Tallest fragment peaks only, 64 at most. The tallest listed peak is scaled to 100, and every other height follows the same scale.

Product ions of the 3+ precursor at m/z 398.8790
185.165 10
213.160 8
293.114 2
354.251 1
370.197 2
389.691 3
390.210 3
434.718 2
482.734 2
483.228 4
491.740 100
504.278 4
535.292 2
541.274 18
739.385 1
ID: IVNEVDHVNR 0.90
Molecular formula: C50H83N17O17 | Theoretical neutral mass: 1193.6153 Da | Mass error: -0.1 ppm | Matched intensity: 91% | Bond coverage: 4 of 9 | Species: Staphylococcus aureus
Peak assignments: 739.385 y6+; 370.197 y6++; 434.718 y7++; 491.740 y8++; 541.274 y9++; 213.160 b2+; 482.734 y8-H2O++; 483.228 y8-NH3++; 185.165 a2+

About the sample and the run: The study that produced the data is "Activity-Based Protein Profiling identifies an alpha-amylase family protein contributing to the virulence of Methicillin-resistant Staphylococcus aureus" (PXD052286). Sample source (organism): Staphylococcus aureus. Recorded for this sample: strain: USA300 JE2; material: cells; medium: tryptic soy agar with 100 mM MgCl2; time: 24 h growth; extract: streptavidin enrichment of probe-labelled proteins. enzyme=trypsin. Tandem mass spectra were obtained on LTQ Orbitrap by means of CID fragmentation.